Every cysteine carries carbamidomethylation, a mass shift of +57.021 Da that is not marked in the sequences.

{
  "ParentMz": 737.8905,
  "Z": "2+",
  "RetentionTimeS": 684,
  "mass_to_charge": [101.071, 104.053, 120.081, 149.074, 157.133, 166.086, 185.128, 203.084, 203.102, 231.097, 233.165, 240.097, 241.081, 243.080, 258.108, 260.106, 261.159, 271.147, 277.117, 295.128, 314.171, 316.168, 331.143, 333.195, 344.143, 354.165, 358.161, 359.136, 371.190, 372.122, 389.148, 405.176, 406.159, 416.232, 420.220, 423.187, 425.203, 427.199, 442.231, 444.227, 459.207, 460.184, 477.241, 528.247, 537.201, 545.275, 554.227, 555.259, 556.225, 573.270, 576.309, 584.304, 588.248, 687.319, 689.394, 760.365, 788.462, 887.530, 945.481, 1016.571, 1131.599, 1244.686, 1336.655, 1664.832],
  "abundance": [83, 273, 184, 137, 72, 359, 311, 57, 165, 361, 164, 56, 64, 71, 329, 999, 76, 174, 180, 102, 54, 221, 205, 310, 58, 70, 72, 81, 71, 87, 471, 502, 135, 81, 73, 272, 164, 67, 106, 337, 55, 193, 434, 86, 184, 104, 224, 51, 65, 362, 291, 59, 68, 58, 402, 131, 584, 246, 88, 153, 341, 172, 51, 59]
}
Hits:
1. TEIDEVVLVGGSTR - firm, 99%
Calculated mass: 1473.7675 Da
Mass error: -0.7 ppm
Matched intensity: 29%
Bond coverage: 9 of 13
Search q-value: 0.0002
Neutral mass: 1473.766 Da
Peak labels: y4+ 420.220 | y5+ 477.241 | y6+ 576.309 | y7+ 689.394 | y8+ 788.462 | y9+ 887.530 | y10+ 1016.571 | y11+ 1131.599 | y12+ 1244.686 | b2+ 231.097 | b4+ 459.207 | b5+ 588.248 | b6+ 687.319 | a2+ 203.102 | int. DEV 344.143 | int. EID 358.161

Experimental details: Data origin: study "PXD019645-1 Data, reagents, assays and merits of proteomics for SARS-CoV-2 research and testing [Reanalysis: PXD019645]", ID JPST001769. Protein digestion was performed with trypsin. These spectra were measured on Orbitrap Fusion Lumos.